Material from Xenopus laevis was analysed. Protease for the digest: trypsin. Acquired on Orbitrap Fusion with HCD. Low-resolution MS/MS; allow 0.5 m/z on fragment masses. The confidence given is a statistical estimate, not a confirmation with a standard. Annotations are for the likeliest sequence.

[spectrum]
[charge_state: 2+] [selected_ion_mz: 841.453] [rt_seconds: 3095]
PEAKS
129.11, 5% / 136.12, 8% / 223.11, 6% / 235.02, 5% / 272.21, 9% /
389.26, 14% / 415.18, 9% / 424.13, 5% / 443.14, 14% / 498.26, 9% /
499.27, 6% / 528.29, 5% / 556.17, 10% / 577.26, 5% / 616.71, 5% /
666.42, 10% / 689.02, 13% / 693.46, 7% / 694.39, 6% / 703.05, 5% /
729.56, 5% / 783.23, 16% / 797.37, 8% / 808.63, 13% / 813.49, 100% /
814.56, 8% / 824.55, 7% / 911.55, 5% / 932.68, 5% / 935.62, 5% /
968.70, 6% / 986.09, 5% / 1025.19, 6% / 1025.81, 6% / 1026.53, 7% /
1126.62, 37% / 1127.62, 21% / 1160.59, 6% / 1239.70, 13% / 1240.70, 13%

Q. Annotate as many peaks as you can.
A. 272.21 y2; 499.27 y4; 911.55 y8; 968.70 y9; 1126.62 y11; 1239.70 y12; 689.02 y13^2; 235.02 b2; 443.14 b4; 556.17 b5; 415.18 a4; 528.29 a5; 1026.53 a11; 136.12 immonium Y; 1127.62 y11 13C; 1240.70 y12 13C

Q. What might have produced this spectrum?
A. AYAHITGGGLLENIPR
Estimated confidence: 0.99

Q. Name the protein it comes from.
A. Trifunctional purine biosynthetic protein adenosine-3 (gart.L, A0A1L8HCS3), residues 677 to 692.

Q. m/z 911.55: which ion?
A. The peak at m/z 911.55 is the ion y8, which here means the last 8 residues (GLLENIPR), charge 1+.

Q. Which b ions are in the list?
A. b2, b4 and b5.

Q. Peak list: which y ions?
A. y2, y4, y8, y9, y11, y12 and y13.